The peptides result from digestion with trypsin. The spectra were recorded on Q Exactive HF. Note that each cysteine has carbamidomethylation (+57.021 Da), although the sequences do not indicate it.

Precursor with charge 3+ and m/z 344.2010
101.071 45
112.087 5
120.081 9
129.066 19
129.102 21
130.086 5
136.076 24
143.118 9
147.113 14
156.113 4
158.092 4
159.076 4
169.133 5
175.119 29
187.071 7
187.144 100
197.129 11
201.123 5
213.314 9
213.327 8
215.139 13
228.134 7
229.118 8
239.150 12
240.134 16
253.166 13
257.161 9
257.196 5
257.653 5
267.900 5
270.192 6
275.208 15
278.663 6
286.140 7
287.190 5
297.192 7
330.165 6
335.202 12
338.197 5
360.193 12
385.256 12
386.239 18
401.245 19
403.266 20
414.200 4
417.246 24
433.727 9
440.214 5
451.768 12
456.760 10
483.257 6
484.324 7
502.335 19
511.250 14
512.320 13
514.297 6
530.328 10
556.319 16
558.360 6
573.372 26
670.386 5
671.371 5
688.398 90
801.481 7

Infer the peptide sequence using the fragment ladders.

The precursor appears at m/z 344.2010 with charge 3+; its neutral mass is 1029.581 Da.

The y ions, taken from the C-terminus, build up from water plus a proton (19.018):
y1 147.113: +128.095 = K
y2 275.208: +128.095 = K
y3 403.266: +128.058 = Q
y4 502.335: +99.069 = V
y5 573.372: +71.037 = A
y6 688.398: +115.026 = D
y7 801.481: +113.083 = L/I
What remains between the final y ion and the whole peptide (MH+)? 229.11 = a gap consistent with Q + T

So far the sequence reads <gap 229.11>LDAVQKK, with masses in place of the unread parts. L = Leu or Ile.

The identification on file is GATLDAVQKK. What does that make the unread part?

229.11: GAT, 229.106 by calculation
Calculated mass 1029.582 Da; observed 1029.581 Da.

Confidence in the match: high, 99%
Marked peaks: 101.07 (a2) | 129.07 (b2) | 129.10 (y1-H2O) | 130.09 (y1-NH3) | 147.11 (y1) | 257.20 (y2-H2O) | 275.21 (y2) | 286.14 (DAV internal) | 287.19 (y5++) | 330.17 (TLD internal) | 338.20 (parent-H2O+++) | 385.26 (y3-H2O) | 386.24 (y3-NH3) | 401.25 (y7++) | 403.27 (y3) | 414.20 (DAVQ internal) | 440.21 (b5-H2O) | 451.77 (y8++) | 484.32 (y4-H2O) | 502.34 (y4) | 511.25 (b6-H2O) | 573.37 (y5) | 670.39 (y6-H2O) | 671.37 (y6-NH3) | 688.40 (y6) | 801.48 (y7)